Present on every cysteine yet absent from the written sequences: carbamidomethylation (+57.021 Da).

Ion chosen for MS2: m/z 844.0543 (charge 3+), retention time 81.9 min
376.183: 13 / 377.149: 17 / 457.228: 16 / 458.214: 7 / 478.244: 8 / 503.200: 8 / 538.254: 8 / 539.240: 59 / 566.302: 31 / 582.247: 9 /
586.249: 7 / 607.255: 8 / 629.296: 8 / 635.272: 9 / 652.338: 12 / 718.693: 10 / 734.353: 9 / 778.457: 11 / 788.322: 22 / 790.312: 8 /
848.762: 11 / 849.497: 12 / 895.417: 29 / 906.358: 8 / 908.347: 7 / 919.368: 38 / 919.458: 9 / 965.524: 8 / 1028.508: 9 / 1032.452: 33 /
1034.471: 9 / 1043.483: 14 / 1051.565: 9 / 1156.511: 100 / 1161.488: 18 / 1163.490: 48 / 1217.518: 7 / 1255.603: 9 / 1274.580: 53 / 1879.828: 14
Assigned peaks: y4 (376.183) | y5 +Y (539.240) | y6 +L (652.338) | y8 +NE (895.417) | b6 (586.249) | b8 +MA (788.322) | b9 +M (919.368) | b10 +I (1032.452) | b11 +E (1161.488) | b12 +L (1274.580) | int DFN (377.149) | int ELVD (457.228)
Sequences that fit:
* LGDNADMAMIELVDFNELYN[+0.9840]GGK [70%]

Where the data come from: The analysed material came from Flavobacterium johnsoniae. For digestion, trypsin was used. The instrument was timsTOF Pro.